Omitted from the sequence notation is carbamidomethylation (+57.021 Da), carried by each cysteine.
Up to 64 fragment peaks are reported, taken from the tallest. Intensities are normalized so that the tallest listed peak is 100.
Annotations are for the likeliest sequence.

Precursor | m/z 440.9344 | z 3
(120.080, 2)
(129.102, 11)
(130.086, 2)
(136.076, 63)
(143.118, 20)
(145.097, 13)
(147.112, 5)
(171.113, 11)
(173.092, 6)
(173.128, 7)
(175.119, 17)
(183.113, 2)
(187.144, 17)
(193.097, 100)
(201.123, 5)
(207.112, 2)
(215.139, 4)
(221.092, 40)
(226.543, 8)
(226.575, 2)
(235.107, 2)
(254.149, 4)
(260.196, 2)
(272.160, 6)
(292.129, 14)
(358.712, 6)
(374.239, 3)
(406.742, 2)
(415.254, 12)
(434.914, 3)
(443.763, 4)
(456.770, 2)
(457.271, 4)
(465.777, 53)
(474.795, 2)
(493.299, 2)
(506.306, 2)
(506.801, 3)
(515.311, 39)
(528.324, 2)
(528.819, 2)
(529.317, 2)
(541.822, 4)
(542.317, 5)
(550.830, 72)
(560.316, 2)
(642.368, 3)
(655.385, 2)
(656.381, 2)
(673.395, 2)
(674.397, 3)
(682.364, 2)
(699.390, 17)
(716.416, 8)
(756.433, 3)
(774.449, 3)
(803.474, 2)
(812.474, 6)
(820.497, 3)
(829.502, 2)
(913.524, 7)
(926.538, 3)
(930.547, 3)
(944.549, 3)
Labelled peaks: y1+ (147.112), y2+ (260.196), y3++ (187.144), y7+ (820.497), y8++ (474.795), b2+ (173.092), y1-H2O+ (129.102), y1-NH3+ (130.086), y7-NH3+ (803.474), a2+ (145.097), Y immonium (136.076)
Top hit: TASIKQGYVLLK
Match confidence: 0.98
Mass error: +0.1 ppm; Bonds covered: 6 of 11; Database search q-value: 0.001; Protein match: EDD domain protein, DegV family (Ferpe_0892, H9UBW1); Location: 116-127; Species: Fervidobacterium pennivorans; Order not fixed by the main ion series: T1-A2, S3-I4, Q6-V9
Further peaks fit a co-eluting peptide: GYAVTIGNTLRR/3 at m/z 440.92, with y1+ (175.119), b2+ (221.092), b3+ (292.129), y6+ (716.416), y7+ (829.502), y8+ (930.547)

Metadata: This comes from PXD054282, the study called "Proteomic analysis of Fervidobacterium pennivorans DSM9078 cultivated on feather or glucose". Origin (species): Fervidobacterium pennivorans DSM 9078. The sample: strain: DSM 9078; genome: CP003260. Cleavage enzyme: trypsin. Analysis was carried out on Orbitrap Exploris 480.